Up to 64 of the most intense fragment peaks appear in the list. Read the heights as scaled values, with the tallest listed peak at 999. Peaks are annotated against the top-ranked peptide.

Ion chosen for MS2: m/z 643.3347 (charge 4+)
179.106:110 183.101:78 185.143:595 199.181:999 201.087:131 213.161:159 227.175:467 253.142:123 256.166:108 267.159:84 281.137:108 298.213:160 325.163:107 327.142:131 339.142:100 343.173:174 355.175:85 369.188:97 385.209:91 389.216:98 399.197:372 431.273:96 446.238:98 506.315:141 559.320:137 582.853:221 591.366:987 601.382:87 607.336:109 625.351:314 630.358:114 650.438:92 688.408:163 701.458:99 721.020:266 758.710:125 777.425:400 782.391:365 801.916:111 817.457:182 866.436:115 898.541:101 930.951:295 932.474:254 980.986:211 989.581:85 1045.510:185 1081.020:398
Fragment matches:
mz,ion
431.273,y3 +QKR
601.382,y5 +AV
688.408,y6 +S
817.457,y7 +E
932.474,y8 +D
801.916,y14 2+
866.436,y15 2+ +E
930.951,y16 2+ +E
227.175,b2 +II
298.213,b3 +A
199.181,a2
256.166,internal-ALA
385.209,internal-ALAE
Top hit: IIALAEVEEKEGENLDESAVQKR
Confidence: highly likely, 90%
Modified residues: none
Theoretical neutral mass: 2569.3235 Da
Error: -5.4 ppm
Matched intensity: 31%
Backbone bonds with an ion: 10 of 22
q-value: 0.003
Measured neutral mass: 2569.310 Da
Residues the ladder does not order: L4-V7, K10-L15, A19-V20, Q21-R23

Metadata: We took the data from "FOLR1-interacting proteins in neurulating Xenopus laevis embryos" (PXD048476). The sample analysed here came from Xenopus laevis. Proteins were digested with trypsin. Instrument used: Q Exactive.